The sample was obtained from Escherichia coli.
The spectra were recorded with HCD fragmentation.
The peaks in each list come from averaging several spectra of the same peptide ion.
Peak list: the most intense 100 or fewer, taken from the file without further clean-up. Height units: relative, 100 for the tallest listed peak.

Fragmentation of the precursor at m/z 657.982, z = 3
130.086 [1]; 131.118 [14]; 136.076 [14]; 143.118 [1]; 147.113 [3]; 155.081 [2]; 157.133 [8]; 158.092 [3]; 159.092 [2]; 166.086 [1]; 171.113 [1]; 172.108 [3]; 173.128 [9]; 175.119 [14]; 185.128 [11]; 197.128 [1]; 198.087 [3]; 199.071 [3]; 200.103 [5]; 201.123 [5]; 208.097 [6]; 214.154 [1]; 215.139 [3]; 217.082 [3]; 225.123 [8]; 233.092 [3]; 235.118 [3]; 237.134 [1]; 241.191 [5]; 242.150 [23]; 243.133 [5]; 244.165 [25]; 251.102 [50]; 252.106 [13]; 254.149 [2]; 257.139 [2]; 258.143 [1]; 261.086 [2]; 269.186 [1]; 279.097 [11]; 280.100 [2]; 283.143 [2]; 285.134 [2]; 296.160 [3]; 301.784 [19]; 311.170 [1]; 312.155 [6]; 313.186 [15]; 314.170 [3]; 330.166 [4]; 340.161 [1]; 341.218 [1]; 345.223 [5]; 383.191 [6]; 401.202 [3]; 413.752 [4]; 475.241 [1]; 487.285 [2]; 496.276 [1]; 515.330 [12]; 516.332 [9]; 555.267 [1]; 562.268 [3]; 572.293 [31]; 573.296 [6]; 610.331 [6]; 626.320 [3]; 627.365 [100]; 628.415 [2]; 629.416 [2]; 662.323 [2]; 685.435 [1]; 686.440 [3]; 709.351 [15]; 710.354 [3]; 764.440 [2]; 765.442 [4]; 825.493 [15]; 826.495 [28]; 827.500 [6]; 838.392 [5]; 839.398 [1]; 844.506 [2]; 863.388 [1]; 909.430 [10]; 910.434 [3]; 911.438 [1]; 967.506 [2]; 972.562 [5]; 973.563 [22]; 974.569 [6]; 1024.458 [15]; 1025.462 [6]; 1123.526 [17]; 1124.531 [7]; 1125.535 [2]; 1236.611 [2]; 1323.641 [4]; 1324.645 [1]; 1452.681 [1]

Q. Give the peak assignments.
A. 175.119 (y1); 475.241 (y3); 572.293 (y4); 709.351 (y5); 838.392 (y6); 909.430 (y7); 1024.458 (y8); 242.150 (b2); 313.186 (b3); 158.092 (y1-NH3); 555.267 (y4-NH3); 225.123 (b2-NH3); 296.160 (b3-NH3); 214.154 (a2); 314.170 (int ALE); 159.092 (immonium W); 573.296 (y4 M+1); 710.354 (y5 M+1); 839.398 (y6 M+1); 910.434 (y7 M+1); 911.438 (y7 M+2); 1025.462 (y8 M+1)

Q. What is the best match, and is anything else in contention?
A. IQALES[+79.9663]ILDAEHPNWR - 99%

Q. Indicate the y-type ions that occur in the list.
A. y1, y3, y4, y5, y6, y7 and y8.

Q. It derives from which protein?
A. Phage shock protein B (pspB, P0AFM9), residues 57 to 72.